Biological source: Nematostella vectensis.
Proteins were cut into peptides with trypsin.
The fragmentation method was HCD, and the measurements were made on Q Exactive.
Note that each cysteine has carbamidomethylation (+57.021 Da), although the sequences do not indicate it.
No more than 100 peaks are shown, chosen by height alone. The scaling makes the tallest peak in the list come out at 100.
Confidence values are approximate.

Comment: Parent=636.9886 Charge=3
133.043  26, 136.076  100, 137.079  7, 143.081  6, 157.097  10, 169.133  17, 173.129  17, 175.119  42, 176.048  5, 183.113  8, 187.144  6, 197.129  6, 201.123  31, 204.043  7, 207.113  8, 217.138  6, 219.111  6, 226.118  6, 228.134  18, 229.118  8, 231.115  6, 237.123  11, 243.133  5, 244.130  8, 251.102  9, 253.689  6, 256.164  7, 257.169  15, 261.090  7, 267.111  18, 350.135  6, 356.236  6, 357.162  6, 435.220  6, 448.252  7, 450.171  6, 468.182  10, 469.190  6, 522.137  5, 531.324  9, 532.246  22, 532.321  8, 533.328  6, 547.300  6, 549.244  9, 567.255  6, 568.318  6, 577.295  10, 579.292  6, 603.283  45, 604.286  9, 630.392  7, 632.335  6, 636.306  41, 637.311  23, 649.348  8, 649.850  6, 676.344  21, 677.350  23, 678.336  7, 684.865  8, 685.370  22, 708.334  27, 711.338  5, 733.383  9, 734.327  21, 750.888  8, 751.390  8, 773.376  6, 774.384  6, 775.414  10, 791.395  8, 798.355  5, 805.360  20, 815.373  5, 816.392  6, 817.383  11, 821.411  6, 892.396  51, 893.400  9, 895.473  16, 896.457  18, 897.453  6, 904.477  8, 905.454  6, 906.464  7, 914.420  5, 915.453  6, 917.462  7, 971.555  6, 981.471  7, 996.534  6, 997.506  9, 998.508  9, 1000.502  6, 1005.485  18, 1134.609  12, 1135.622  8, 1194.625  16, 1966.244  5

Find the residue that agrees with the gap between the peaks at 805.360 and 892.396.
The distance between the peaks is 87.036, which fits the residue mass of serine (S), 87.032.

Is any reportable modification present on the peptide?
No, nothing to report.

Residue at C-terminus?
Arginine [R].

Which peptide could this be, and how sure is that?
  FSDLTINLLSAMAENNR - firm, 99%

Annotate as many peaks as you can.
175.119 y1, 207.113 a2, 350.135 b3, 532.246 y4, 603.283 y5, 604.286 y5 13C, 677.350 b6, 734.327 y6, 773.376 b7-H2O, 791.395 b7, 805.360 y7, 892.396 y8, 893.400 y8 13C, 904.477 b8, 1005.485 y9

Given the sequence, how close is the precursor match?
Theoretical m/z 636.9876; mass error +1.5 ppm.